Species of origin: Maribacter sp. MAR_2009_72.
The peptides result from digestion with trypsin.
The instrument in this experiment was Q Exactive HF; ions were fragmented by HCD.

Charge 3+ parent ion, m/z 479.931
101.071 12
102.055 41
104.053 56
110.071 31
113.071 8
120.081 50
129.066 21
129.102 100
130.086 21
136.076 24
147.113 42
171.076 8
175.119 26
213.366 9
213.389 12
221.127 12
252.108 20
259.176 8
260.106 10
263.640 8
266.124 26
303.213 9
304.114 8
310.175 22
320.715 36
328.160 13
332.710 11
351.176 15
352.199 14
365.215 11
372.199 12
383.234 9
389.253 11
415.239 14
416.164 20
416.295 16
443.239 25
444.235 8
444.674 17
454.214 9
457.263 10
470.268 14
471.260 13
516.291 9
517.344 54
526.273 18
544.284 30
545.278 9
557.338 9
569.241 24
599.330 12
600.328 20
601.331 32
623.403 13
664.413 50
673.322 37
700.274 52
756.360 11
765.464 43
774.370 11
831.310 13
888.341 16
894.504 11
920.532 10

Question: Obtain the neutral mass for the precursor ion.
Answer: Neutral mass = 3 × (m/z − 1.00728) = 1436.771 Da.

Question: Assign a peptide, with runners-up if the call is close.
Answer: RGTGATETFTIRK
Chance of being right: 0.99

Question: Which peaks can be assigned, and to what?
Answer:
* 102.06 = E immonium
* 120.08 = F immonium
* 129.10 = y1-H2O
* 130.09 = y1-NH3
* 147.11 = y1
* 259.18 = y4^2
* 263.64 = b6-H2O^2
* 303.21 = y2
* 328.16 = b7-H2O^2
* 332.71 = y5^2
* 372.20 = b4
* 383.23 = y6^2
* 415.24 = a5
* 416.30 = y3
* 443.24 = b5
* 516.29 = a6
* 517.34 = y4
* 526.27 = b6-H2O
* 544.28 = b6
* 664.41 = y5
* 673.32 = b7
* 756.36 = b8-H2O
* 765.46 = y6
* 774.37 = b8
* 894.50 = y7

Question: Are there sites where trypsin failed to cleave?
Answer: 2, namely after R1 and R12.

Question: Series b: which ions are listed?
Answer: b4, b5, b6, b7 and b8.

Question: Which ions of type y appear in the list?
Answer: y1, y2, y3, y4, y5, y6 and y7.

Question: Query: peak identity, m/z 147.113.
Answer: m/z 147.113 is due to y1, that is, the last residue (K), charge 1+.